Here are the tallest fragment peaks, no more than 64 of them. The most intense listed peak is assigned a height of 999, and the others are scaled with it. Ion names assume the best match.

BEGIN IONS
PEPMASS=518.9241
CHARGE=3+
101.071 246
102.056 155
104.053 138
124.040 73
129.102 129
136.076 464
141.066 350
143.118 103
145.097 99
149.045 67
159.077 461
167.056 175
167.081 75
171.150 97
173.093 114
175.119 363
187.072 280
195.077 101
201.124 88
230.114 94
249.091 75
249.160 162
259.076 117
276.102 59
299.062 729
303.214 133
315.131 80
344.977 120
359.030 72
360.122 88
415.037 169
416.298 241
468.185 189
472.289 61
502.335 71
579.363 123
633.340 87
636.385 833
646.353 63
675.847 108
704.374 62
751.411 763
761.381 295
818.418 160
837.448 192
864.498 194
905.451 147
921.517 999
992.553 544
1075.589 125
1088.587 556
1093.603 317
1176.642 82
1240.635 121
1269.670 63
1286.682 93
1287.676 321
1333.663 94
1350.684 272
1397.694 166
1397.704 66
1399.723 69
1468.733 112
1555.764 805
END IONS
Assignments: y1 (175.119), y2 (303.214), y3 (416.298), y4 (579.363), y5 (636.385), y6 (751.411), y7 (864.498), y8 (921.517), y9 (992.553), y10 (1093.603), y11 (1240.635), b2 (187.072), b3 (315.131), y10-H2O (1075.589), y11-CH4SO (1176.642), y12-H2O (1350.684), y12-H2O++ (675.847), a2 (159.077), TA-CO internal (145.097), TA internal (173.093), TAG internal (230.114), M(+15.99)T internal (249.091), QM(+15.99) internal (276.102), imm(Q) (101.071), imm(E) (102.056), imm(M) (104.053), imm(Y) (136.076)
Proposed peptide: GEQM(+15.99)TAGLDGYIKR
Estimated confidence: 99%
Close rivals: nothing close
Modified residues: oxidation on M4
Chemical formula: C65H107N19O23S
Monoisotopic mass: 1553.7508 Da
Source protein: Fructose-bisphosphate aldolase, glycosomal (ALD, P07752)
Precursor neutral mass: 1553.750 Da
Order not fixed by the main ion series: G1-E2

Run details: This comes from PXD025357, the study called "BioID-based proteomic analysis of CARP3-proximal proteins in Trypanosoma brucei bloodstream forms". Material from Trypanosoma brucei was analysed. Experimental condition: material: cells; time: bloodstream form. Cleavage enzyme: trypsin. Acquisition instrument: Q Exactive. Multiply charged fragments may be listed at their singly charged m/z, since the data were charge-deconvoluted.